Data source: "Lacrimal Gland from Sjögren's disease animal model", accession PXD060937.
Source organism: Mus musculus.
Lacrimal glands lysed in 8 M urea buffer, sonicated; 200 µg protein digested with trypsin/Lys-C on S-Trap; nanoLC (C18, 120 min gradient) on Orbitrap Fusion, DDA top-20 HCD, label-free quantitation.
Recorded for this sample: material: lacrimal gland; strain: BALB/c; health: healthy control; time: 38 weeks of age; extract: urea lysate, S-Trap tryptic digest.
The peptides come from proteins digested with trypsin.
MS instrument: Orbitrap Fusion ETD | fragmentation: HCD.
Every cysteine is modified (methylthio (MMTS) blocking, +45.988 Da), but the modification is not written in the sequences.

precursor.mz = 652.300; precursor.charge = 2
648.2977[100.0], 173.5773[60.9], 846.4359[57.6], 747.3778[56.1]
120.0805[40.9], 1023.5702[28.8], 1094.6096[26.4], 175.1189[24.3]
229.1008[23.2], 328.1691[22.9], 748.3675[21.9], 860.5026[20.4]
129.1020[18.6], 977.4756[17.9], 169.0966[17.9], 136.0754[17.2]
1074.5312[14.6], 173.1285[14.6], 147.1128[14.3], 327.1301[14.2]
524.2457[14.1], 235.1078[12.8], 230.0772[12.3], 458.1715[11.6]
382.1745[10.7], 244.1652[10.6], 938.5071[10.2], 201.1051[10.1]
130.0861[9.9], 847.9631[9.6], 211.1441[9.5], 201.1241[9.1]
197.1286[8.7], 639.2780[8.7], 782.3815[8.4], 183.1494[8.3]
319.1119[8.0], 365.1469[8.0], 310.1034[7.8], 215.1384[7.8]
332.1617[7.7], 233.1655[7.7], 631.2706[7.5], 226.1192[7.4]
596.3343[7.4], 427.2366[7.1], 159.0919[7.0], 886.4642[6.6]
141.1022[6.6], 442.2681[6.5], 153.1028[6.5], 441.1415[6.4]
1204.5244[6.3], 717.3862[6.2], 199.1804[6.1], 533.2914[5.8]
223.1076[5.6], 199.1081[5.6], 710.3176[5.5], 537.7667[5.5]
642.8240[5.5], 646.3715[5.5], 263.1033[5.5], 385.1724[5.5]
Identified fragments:
175.1189,y1+
648.2977,y5+
846.4359,y7+
977.4756,y8+
1074.5312,y9+
537.7667,y9++
230.0772,b2+
327.1301,b3+
458.1715,b4+
631.2706,y5-NH3+
310.1034,b3-NH3+
441.1415,b4-NH3+
639.2780,b6-NH3+
328.1691,int PMV
427.2366,int PMVV
Matches:
- DNPMVVPLCNR	99%
Modified residues: only the fixed ones; Elemental formula: C53H90N16O16S3; Matched intensity: 33%; From protein: Valine--tRNA ligase (Vars1, Q9Z1Q9); Position in protein: 654-664; Order not shown by the fragments: D1-N2, P7-N10